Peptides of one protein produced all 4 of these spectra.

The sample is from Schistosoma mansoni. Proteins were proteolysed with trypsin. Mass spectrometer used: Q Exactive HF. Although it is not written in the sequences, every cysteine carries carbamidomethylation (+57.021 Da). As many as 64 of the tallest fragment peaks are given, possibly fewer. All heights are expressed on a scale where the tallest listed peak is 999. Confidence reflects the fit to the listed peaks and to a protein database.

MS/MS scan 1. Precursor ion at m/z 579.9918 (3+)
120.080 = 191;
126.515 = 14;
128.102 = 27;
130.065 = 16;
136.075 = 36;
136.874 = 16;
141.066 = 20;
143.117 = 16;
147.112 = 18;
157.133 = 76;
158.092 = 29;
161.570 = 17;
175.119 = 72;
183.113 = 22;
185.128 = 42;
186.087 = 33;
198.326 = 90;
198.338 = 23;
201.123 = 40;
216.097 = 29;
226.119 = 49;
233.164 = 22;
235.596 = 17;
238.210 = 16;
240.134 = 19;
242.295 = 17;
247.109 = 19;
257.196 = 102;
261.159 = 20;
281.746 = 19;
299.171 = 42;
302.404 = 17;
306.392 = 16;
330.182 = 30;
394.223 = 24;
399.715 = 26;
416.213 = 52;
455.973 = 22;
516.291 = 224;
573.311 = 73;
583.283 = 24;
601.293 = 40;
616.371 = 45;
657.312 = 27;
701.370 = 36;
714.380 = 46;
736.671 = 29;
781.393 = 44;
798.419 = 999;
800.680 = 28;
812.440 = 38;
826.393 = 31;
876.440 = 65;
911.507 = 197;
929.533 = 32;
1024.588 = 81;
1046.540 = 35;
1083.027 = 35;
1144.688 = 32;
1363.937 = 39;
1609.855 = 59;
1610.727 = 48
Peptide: NALSSQIIIPQNQVGR (0.99)
Annotated peaks:
120.080 = 191 ?;
126.515 = 14 ?;
128.102 = 27 ?;
130.065 = 16 ?;
136.075 = 36 ?;
136.874 = 16 ?;
141.066 = 20 ?;
143.117 = 16 ?;
147.112 = 18 ?;
157.133 = 76 int(AL-CO);
158.092 = 29 a2+;
161.570 = 17 ?;
175.119 = 72 y1+;
183.113 = 22 int(LS-H2O);
185.128 = 42 int(AL);
186.087 = 33 b2+;
198.326 = 90 ?;
198.338 = 23 ?;
201.123 = 40 int(LS);
216.097 = 29 int(SQ);
226.119 = 49 int(PQ);
233.164 = 22 ?;
235.596 = 17 ?;
238.210 = 16 ?;
240.134 = 19 ?;
242.295 = 17 ?;
247.109 = 19 ?;
257.196 = 102 ?;
261.159 = 20 ?;
281.746 = 19 ?;
299.171 = 42 b3+;
302.404 = 17 ?;
306.392 = 16 ?;
330.182 = 30 ?;
394.223 = 24 ?;
399.715 = 26 y7++;
416.213 = 52 int(LSSQ);
455.973 = 22 ?;
516.291 = 224 ?;
573.311 = 73 y5+;
583.283 = 24 b6-H2O+;
601.293 = 40 b6+;
616.371 = 45 ?;
657.312 = 27 ?;
701.370 = 36 y6+;
714.380 = 46 b7+;
736.671 = 29 ?;
781.393 = 44 y7-NH3+;
798.419 = 999 y7+;
800.680 = 28 ?;
812.440 = 38 ?;
826.393 = 31 ?;
876.440 = 65 ?;
911.507 = 197 y8+;
929.533 = 32 ?;
1024.588 = 81 y9+;
1046.540 = 35 ?;
1083.027 = 35 ?;
1144.688 = 32 ?;
1363.937 = 39 ?;
1609.855 = 59 ?;
1610.727 = 48 ?

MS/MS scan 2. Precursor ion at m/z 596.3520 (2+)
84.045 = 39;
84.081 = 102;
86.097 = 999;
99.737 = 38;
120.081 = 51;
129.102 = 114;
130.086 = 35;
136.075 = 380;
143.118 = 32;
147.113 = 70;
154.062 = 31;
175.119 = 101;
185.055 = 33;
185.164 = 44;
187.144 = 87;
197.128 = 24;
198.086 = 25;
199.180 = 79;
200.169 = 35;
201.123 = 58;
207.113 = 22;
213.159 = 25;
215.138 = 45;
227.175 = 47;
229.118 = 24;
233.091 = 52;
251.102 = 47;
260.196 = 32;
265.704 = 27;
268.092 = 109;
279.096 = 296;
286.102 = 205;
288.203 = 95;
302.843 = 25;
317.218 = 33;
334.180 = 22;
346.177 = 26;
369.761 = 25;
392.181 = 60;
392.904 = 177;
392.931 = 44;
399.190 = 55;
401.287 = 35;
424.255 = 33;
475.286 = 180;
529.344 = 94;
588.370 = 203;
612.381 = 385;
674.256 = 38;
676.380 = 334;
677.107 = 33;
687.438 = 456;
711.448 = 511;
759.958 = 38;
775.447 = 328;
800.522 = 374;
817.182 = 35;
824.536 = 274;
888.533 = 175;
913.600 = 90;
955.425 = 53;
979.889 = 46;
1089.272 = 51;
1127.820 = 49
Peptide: YDIIVLGTGLK (0.99)
Annotated peaks:
84.045 = 39 ?;
84.081 = 102 K-NH3 immonium;
86.097 = 999 L/I immonium;
99.737 = 38 ?;
120.081 = 51 ?;
129.102 = 114 y1-H2O+;
130.086 = 35 y1-NH3+;
136.075 = 380 Y immonium;
143.118 = 32 ?;
147.113 = 70 y1+;
154.062 = 31 ?;
175.119 = 101 ?;
185.055 = 33 ?;
185.164 = 44 int(IV-CO);
187.144 = 87 ?;
197.128 = 24 ?;
198.086 = 25 ?;
199.180 = 79 int(II-CO);
200.169 = 35 ?;
201.123 = 58 int(DI-CO);
207.113 = 22 ?;
213.159 = 25 int(IV);
215.138 = 45 ?;
227.175 = 47 int(II);
229.118 = 24 int(DI);
233.091 = 52 ?;
251.102 = 47 a2+;
260.196 = 32 y2+;
265.704 = 27 ?;
268.092 = 109 ?;
279.096 = 296 b2+;
286.102 = 205 ?;
288.203 = 95 ?;
302.843 = 25 ?;
317.218 = 33 y3+;
334.180 = 22 ?;
346.177 = 26 ?;
369.761 = 25 ?;
392.181 = 60 b3+;
392.904 = 177 ?;
392.931 = 44 ?;
399.190 = 55 ?;
401.287 = 35 ?;
424.255 = 33 ?;
475.286 = 180 y5+;
529.344 = 94 ?;
588.370 = 203 y6+;
612.381 = 385 ?;
674.256 = 38 ?;
676.380 = 334 ?;
677.107 = 33 ?;
687.438 = 456 y7+;
711.448 = 511 ?;
759.958 = 38 ?;
775.447 = 328 ?;
800.522 = 374 y8+;
817.182 = 35 ?;
824.536 = 274 ?;
888.533 = 175 ?;
913.600 = 90 y9+;
955.425 = 53 ?;
979.889 = 46 ?;
1089.272 = 51 ?;
1127.820 = 49 ?
Likely co-fragmented peptide: DSTLVM(+15.99)QLLR (2+, m/z 596.32): 175.12 is y1+, 288.20 is y2+, 401.29 is y3+, 529.34 is y4+, 676.38 is y5+, 775.45 is y6+, 888.53 is y7+

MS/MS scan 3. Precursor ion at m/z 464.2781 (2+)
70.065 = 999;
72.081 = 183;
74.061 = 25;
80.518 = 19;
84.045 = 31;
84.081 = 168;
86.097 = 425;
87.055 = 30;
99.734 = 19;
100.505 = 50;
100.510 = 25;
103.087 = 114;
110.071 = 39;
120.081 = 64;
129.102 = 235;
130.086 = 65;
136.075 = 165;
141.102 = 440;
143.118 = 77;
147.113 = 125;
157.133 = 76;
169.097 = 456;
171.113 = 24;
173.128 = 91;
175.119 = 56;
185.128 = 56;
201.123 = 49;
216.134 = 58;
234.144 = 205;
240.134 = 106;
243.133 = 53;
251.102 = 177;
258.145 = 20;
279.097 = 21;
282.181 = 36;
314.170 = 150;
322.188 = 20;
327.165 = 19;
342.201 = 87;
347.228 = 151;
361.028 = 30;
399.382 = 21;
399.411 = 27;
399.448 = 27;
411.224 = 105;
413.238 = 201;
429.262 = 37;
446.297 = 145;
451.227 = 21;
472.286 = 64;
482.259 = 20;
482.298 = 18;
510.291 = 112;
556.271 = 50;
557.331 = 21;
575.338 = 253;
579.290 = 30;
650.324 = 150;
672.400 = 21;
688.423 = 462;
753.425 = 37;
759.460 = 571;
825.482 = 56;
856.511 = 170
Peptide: APAIEVISK (0.99)
Annotated peaks:
70.065 = 999 P immonium;
72.081 = 183 V immonium;
74.061 = 25 ?;
80.518 = 19 ?;
84.045 = 31 E-H2O immonium;
84.081 = 168 K-NH3 immonium;
86.097 = 425 L/I immonium;
87.055 = 30 ?;
99.734 = 19 ?;
100.505 = 50 ?;
100.510 = 25 ?;
103.087 = 114 ?;
110.071 = 39 ?;
120.081 = 64 ?;
129.102 = 235 y1-H2O+;
130.086 = 65 y1-NH3+;
136.075 = 165 ?;
141.102 = 440 a2+;
143.118 = 77 ?;
147.113 = 125 y1+;
157.133 = 76 int(AI-CO);
169.097 = 456 b2+;
171.113 = 24 ?;
173.128 = 91 int(IS-CO);
175.119 = 56 ?;
185.128 = 56 int(AI);
201.123 = 49 int(IS);
216.134 = 58 y2-H2O+;
234.144 = 205 y2+;
240.134 = 106 b3+;
243.133 = 53 int(IE);
251.102 = 177 ?;
258.145 = 20 ?;
279.097 = 21 ?;
282.181 = 36 int(PAI);
314.170 = 150 int(AIE);
322.188 = 20 ?;
327.165 = 19 ?;
342.201 = 87 int(IEV);
347.228 = 151 y3+;
361.028 = 30 ?;
399.382 = 21 ?;
399.411 = 27 ?;
399.448 = 27 ?;
411.224 = 105 int(PAIE);
413.238 = 201 int(AIEV);
429.262 = 37 ?;
446.297 = 145 y4+;
451.227 = 21 ?;
472.286 = 64 ?;
482.259 = 20 b5+;
482.298 = 18 ?;
510.291 = 112 int(PAIEV);
556.271 = 50 ?;
557.331 = 21 y5-H2O+;
575.338 = 253 y5+;
579.290 = 30 ?;
650.324 = 150 ?;
672.400 = 21 ?;
688.423 = 462 y6+;
753.425 = 37 ?;
759.460 = 571 y7+;
825.482 = 56 ?;
856.511 = 170 y8+

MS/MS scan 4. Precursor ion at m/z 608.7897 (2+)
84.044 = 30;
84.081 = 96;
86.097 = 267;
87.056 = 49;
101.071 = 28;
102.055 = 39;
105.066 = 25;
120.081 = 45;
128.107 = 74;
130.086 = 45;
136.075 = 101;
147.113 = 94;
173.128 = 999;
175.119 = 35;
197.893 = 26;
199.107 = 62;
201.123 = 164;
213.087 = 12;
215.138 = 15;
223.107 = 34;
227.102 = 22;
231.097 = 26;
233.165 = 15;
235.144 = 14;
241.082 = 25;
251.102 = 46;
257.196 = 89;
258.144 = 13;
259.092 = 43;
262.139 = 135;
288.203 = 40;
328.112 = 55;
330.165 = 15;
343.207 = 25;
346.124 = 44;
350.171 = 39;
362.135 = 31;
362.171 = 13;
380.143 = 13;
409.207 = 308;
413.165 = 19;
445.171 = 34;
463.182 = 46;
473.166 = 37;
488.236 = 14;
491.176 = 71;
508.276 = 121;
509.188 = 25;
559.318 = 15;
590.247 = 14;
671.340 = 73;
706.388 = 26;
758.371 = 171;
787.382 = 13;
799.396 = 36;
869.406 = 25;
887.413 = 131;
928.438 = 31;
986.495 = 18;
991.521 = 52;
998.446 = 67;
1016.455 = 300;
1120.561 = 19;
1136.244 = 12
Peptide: SIEESYVFDK (0.99)
Annotated peaks:
84.044 = 30 E-H2O immonium;
84.081 = 96 K-NH3 immonium;
86.097 = 267 L/I immonium;
87.056 = 49 ?;
101.071 = 28 ?;
102.055 = 39 E immonium;
105.066 = 25 ?;
120.081 = 45 F immonium;
128.107 = 74 ?;
130.086 = 45 y1-NH3+;
136.075 = 101 Y immonium;
147.113 = 94 y1+;
173.128 = 999 a2+;
175.119 = 35 ?;
197.893 = 26 ?;
199.107 = 62 ?;
201.123 = 164 b2+;
213.087 = 12 ?;
215.138 = 15 ?;
223.107 = 34 int(SY-CO);
227.102 = 22 ?;
231.097 = 26 int(EE-CO);
233.165 = 15 ?;
235.144 = 14 ?;
241.082 = 25 int(EE-H2O);
251.102 = 46 int(SY);
257.196 = 89 ?;
258.144 = 13 ?;
259.092 = 43 int(EE);
262.139 = 135 y2+;
288.203 = 40 ?;
328.112 = 55 int(EES-H2O);
330.165 = 15 b3+;
343.207 = 25 ?;
346.124 = 44 int(EES);
350.171 = 39 int(SYV);
362.135 = 31 int(ESY-H2O);
362.171 = 13 int(VFD);
380.143 = 13 int(ESY);
409.207 = 308 y3+;
413.165 = 19 ?;
445.171 = 34 ?;
463.182 = 46 ?;
473.166 = 37 ?;
488.236 = 14 ?;
491.176 = 71 ?;
508.276 = 121 y4+;
509.188 = 25 int(EESY);
559.318 = 15 ?;
590.247 = 14 ?;
671.340 = 73 y5+;
706.388 = 26 ?;
758.371 = 171 y6+;
787.382 = 13 ?;
799.396 = 36 ?;
869.406 = 25 y7-H2O+;
887.413 = 131 y7+;
928.438 = 31 ?;
986.495 = 18 ?;
991.521 = 52 ?;
998.446 = 67 y8-H2O+;
1016.455 = 300 y8+;
1120.561 = 19 ?;
1136.244 = 12 ?

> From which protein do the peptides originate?
Rab GDP dissociation inhibitor (G4VC25).

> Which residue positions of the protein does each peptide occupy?
YDIIVLGTGLK (5-15), SIEESYVFDK (103-112), APAIEVISK (205-213), NALSSQIIIPQNQVGR (318-333).

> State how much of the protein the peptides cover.
46 out of 447 residues (10%).